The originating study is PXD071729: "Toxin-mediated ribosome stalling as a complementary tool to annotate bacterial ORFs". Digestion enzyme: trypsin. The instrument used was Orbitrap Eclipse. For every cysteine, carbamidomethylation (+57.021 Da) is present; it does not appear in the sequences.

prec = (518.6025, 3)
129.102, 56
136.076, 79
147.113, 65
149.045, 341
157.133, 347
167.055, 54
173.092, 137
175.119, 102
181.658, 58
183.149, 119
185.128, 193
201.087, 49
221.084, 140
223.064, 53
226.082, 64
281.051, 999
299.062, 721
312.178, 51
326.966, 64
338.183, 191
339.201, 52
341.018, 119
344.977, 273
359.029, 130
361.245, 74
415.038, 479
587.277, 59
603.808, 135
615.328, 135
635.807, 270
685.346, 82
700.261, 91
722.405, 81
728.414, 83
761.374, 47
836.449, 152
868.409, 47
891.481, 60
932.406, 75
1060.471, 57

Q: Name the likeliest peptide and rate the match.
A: AIVPLQCEM[+15.9949]LAHR
Match confidence: confident, 99%

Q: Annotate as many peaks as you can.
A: 157.133 a2 | 175.119 y1 | 185.128 b2 | 312.178 y2 | 587.277 y9++ | 603.808 y10-CH4SO++ | 635.807 y10++ | 685.346 y11++ | 868.409 y7-CH4SO | 932.406 y7 | 1060.471 y8

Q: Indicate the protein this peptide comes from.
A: Possible SOJ/para-related protein (Rv3213c, O05853), residues 145 to 157.

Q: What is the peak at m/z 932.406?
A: The peak at m/z 932.406 is y7: the last 7 residues (CEMLAHR), charge 1+.

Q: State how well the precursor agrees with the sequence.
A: Theory gives m/z 518.6024; the error is then +0.2 ppm.

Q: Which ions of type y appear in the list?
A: y1, y2, y7, y8, y9, y10 and y11.